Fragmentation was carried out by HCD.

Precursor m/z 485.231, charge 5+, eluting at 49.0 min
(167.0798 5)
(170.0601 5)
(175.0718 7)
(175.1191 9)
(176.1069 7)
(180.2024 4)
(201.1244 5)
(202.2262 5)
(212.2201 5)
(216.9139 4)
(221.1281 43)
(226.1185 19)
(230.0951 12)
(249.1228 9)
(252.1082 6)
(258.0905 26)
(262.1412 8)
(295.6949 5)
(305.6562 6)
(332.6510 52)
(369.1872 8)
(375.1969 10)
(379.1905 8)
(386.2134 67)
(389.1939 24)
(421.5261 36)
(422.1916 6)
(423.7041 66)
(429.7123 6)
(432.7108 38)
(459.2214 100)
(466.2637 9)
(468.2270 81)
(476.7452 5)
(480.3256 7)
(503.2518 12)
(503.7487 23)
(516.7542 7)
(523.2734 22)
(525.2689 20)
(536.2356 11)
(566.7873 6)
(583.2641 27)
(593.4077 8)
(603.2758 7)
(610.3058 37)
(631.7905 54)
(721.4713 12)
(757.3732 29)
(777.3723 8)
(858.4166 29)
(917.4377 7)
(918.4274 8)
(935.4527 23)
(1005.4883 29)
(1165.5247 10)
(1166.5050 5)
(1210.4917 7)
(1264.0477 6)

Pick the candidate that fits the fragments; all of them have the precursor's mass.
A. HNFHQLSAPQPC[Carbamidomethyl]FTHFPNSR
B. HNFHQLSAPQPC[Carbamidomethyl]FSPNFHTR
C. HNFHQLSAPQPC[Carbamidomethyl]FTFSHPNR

Answer: C

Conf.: confident, 99%
Ion assignments: b8-H2O²⁺ at 459.2214; b8²⁺ at 468.2270; y3 at 386.2134; b7-H2O²⁺ at 423.7041; y10²⁺ at 631.7905; b5²⁺ at 332.6510; int. FT-CO at 221.1281; b7²⁺ at 432.7108; y5 at 610.3058; y10³⁺ at 421.5261; y8 at 1005.4883; y6 at 757.3732; y7 at 858.4166; y9²⁺ at 583.2641; int. PC[Carbamidomethyl] at 258.0905; b6²⁺ at 389.1939; b8 at 935.4527; y4 at 523.2734; int. PQ at 226.1185; y8²⁺ at 503.2518; int. PC[Carbamidomethyl]-CO at 230.0951; b4 at 536.2356; y9 at 1165.5247; y1 at 175.1191; int. FT at 249.1228; b6 at 777.3723; b8-NH3 at 918.4274; y4²⁺ at 262.1412; y6²⁺ at 379.1905; y3-NH3 at 369.1872; b9²⁺ at 516.7542; b8-H2O at 917.4377; y5²⁺ at 305.6562; b2 at 252.1082; y7²⁺ at 429.7123; int. LS at 201.1244